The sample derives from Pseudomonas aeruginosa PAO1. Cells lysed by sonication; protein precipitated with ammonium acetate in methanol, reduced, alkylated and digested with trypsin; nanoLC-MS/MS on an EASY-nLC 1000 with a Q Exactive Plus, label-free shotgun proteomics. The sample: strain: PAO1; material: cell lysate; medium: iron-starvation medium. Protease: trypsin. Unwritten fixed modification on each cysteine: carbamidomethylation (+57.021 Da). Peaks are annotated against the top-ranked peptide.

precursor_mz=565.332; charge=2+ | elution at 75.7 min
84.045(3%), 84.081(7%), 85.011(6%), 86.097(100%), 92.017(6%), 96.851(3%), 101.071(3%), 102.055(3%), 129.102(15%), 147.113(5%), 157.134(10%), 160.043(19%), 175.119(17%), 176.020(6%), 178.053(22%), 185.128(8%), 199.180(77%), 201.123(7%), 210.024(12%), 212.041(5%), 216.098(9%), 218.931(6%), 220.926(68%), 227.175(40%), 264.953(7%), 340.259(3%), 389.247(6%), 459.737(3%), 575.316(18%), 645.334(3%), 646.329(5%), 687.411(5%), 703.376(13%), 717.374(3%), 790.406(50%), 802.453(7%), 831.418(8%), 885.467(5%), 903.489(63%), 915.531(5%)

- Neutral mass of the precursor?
  1128.649 Da = 2 × (m/z − 1.00728).

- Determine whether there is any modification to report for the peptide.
  No.

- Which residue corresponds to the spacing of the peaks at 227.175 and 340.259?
  Between the peaks lies a gap of 113.084, matching leucine or isoleucine (L/I), for which the residue mass is 113.084.

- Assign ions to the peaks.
  84.045 is Imm-E-H2O; 86.097 is Imm-L/I; 101.071 is Imm-Q; 102.055 is Imm-E; 175.119 is y1; 199.180 is a2; 201.123 is LS internal; 216.098 is SQ internal; 227.175 is b2; 340.259 is b3; 389.247 is y3; 575.316 is y5; 703.376 is y6; 790.406 is y7; 903.489 is y8

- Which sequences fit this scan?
  LILSQGETLR
Est. probability: 99%

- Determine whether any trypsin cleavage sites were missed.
  None.

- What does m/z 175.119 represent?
  m/z 175.119 is due to y1, that is, the last residue (R), charge 1+.